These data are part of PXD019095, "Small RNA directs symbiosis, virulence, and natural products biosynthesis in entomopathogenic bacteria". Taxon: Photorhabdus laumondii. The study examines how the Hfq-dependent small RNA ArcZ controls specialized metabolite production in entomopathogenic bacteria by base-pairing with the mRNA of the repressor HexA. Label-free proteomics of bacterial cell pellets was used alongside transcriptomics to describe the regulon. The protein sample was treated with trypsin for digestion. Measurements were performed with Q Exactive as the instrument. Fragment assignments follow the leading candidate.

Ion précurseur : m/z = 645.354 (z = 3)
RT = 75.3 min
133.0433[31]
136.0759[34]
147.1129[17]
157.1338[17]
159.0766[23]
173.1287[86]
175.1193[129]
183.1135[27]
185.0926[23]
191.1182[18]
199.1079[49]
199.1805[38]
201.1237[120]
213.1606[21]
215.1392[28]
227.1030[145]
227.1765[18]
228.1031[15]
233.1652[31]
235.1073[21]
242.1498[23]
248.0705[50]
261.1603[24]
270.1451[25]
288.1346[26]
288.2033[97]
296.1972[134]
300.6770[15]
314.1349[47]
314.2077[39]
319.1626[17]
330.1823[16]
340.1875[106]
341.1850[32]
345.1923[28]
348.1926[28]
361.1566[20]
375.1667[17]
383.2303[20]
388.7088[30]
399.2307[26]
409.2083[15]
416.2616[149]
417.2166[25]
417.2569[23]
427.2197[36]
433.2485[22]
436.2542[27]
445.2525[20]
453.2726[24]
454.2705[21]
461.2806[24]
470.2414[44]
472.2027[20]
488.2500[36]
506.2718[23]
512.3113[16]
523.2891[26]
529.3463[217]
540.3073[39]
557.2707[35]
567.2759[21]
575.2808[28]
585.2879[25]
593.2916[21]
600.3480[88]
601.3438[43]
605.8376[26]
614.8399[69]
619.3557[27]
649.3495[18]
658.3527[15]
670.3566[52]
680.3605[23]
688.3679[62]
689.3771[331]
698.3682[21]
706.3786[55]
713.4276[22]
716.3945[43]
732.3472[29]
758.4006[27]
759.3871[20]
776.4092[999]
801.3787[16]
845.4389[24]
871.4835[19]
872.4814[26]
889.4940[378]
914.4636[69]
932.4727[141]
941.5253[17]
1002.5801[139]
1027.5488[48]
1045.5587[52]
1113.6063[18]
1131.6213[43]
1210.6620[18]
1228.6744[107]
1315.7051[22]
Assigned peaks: 175.1193 y(1) +R; 288.2033 y(2) +L; 416.2616 y(3) +Q; 529.3463 y(4) +L; 689.3771 y(5) +C[+57.0215]; 345.1923 y(5)(2+); 776.4092 y(6) +S; 388.7088 y(6)(2+); 889.4940 y(7) +L; 445.2525 y(7)(2+); 1002.5801 y(8) +L; 1131.6213 y(9) +E; 1228.6744 y(10) +P; 614.8399 y(10)(2+); 1315.7051 y(11) +S; 658.3527 y(11)(2+); 201.1237 b(2) +LS; 314.2077 b(3) +L; 461.2806 b(4) +F; 706.3786 b(7) +SAS; 932.4727 b(9) +PE; 1045.5587 b(10) +L; 758.4006 y(6)-18; 759.3871 y(6)-17; 871.4835 y(7)-18; 1113.6063 y(9)-18; 1210.6620 y(10)-18; 605.8376 y(10)-18(2+); 649.3495 y(11)-18(2+); 183.1135 b(2)-18; 296.1972 b(3)-18; 688.3679 b(7)-18; 914.4636 b(9)-18; 1027.5488 b(10)-18; 173.1287 a(2); 159.0766 int SA; 185.0926 int SP; 199.1079 int PE-28; 199.1805 int LL-28; 227.1030 int PE; 227.1765 int LL; 233.1652 int LF-28; 235.1073 int FS; 242.1498 int LQ; 248.0705 int SC[+57.0215]; 261.1603 int LF; 314.1349 int SPE; 330.1823 int SLF-18; 340.1875 int PEL; 348.1926 int SLF; 361.1566 int LSC[+57.0215]; 427.2197 int SPEL; 453.2726 int PELL; 540.3073 int PELLS; 133.0433 imm. C(cam); 228.1031 int PE+i; 341.1850 int PEL+i
First choice: LSLFSASPELLSC[+57.0215]LQLR
Certainty: firm
Modifications: carbamidomethylation on C13 | Intensity explained: 80% | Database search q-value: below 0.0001 | Protein match: Ribosomal RNA large subunit methyltransferase K/L (rlmL, Q7N612) | Neutral mass: 1933.040 Da